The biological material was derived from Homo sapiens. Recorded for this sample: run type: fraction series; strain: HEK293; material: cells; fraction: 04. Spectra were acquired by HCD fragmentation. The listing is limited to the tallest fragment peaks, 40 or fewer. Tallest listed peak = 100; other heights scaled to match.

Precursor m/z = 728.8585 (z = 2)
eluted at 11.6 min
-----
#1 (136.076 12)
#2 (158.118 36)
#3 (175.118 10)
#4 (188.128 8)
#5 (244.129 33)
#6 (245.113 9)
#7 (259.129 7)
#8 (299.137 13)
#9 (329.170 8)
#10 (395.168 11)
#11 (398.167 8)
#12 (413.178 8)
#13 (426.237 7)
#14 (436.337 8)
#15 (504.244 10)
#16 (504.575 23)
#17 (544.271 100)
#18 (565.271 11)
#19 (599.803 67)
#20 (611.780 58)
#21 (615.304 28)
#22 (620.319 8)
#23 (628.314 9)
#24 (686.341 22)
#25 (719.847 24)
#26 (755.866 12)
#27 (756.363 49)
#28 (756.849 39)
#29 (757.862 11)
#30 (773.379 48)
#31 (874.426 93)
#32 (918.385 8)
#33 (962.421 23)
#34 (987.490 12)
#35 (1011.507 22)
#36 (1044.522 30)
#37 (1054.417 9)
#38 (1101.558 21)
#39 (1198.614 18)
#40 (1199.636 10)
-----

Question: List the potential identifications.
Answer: GSGGPGGLTSAAPAGGDK, firm

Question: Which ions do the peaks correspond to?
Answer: 244.13 [y2-H2O]; 245.11 [y2-NH3]; 395.17 [b6-H2O]; 398.17 [internal PAGGD]; 413.18 [b6]; 426.24 [internal PGGLT]; 544.27 [y6]; 565.27 [b8-H2O]; 599.80 [y14++]; 615.30 [y7]; 628.31 [y15++]; 686.34 [y8]; 719.85 [precursor-H2O++]; 756.36 [y9-NH3]; 773.38 [y9]; 874.43 [y10]; 1044.52 [y12]; 1101.56 [y13]; 1198.61 [y14]

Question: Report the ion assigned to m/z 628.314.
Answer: At m/z 628.314: y15++, corresponding to the last 15 residues (GPGGLTSAAPAGGDK), charge 2+.

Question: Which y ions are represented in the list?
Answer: y6, y7, y8, y9, y10, y12, y13, y14 and y15.

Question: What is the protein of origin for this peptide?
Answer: Y-box-binding protein 1 (YBX1, P67809), residues 35 to 52.

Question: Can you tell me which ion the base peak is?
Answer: m/z 544.271 is labelled y6, which refers to the last 6 residues (PAGGDK), charge 1+.